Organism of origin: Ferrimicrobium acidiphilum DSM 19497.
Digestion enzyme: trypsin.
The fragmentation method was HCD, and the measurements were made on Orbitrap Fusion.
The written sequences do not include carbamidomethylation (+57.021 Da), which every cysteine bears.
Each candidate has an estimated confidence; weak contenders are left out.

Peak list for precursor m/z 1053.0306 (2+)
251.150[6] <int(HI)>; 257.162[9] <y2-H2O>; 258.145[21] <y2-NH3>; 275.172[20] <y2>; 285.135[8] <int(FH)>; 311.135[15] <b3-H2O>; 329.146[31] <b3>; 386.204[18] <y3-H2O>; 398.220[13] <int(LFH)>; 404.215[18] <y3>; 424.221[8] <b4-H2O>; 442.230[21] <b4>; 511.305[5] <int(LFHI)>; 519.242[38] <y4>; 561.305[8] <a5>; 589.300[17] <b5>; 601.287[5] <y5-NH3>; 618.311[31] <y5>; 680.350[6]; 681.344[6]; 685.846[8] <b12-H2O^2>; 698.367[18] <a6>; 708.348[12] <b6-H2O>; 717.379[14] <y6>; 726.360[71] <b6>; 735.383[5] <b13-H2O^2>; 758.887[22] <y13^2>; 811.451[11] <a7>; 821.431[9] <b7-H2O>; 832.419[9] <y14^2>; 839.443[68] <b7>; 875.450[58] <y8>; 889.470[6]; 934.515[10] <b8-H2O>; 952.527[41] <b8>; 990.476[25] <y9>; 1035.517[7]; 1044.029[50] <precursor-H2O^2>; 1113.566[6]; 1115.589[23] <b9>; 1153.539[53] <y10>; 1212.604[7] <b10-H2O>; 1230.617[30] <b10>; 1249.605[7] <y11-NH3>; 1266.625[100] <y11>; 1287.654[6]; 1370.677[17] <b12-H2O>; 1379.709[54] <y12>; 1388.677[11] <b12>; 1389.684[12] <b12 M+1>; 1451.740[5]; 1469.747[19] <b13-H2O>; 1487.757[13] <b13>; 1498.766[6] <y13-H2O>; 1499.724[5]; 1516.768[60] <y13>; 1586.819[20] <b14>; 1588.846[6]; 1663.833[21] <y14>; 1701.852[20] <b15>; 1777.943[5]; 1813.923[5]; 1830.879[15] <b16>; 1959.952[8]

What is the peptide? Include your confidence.
EAQLFHILYDGTVVDEQK [99%]

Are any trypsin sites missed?
It has none.

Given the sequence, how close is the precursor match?
Theoretical m/z 1053.0311; mass error -0.5 ppm.

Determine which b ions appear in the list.
b3, b4, b5, b6, b7, b8, b9, b10, b12, b13, b14, b15 and b16.